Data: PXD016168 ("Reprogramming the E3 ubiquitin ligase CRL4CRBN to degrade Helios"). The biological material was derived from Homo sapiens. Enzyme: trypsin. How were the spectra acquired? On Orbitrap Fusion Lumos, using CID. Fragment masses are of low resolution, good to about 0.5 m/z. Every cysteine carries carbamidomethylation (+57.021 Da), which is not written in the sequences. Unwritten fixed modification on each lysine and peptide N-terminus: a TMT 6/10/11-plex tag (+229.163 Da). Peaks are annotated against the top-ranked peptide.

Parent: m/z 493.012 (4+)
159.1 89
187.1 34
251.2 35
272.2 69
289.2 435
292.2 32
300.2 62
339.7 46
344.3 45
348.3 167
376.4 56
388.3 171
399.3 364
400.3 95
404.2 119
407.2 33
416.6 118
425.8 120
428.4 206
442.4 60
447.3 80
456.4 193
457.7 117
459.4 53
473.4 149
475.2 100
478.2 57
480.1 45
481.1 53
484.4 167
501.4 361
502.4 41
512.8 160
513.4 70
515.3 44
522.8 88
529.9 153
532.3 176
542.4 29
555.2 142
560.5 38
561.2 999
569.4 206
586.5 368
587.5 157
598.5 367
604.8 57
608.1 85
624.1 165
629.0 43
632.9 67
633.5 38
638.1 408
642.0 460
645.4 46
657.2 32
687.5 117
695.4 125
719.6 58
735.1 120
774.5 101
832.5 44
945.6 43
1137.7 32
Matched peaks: 159.1 is W immonium, 272.2 is y2-NH3, 289.2 is y2, 348.3 is y5++, 388.3 is b2, 399.3 is y9+++, 404.2 is y3, 425.8 is b9+++, 428.4 is y10+++, 456.4 is b6++, 473.4 is a3 or y7++, 501.4 is b3, 502.4 is b3 13C, 512.8 is b7++, 515.3 is y4-NH3, 522.8 is b11+++, 529.9 is y8++, 532.3 is y4, 560.5 is b8-H2O++, 561.2 is b12+++, 569.4 is b8++, 598.5 is y9++, 629.0 is b9-H2O++, 632.9 is y10-H2O++, 638.1 is b9++, 642.0 is y10++, 687.5 is b4, 695.4 is y5, 719.6 is b10++, 735.1 is y11++, 774.5 is b5, 945.6 is y7, 1137.7 is b8
Possible peptides:
- SALWSHLLHYQDNR, 99%
Bond coverage: 11 of 13
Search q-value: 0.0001
Observed mass: 1968.019 Da
Order taken from the database: S1-A2, N13-R14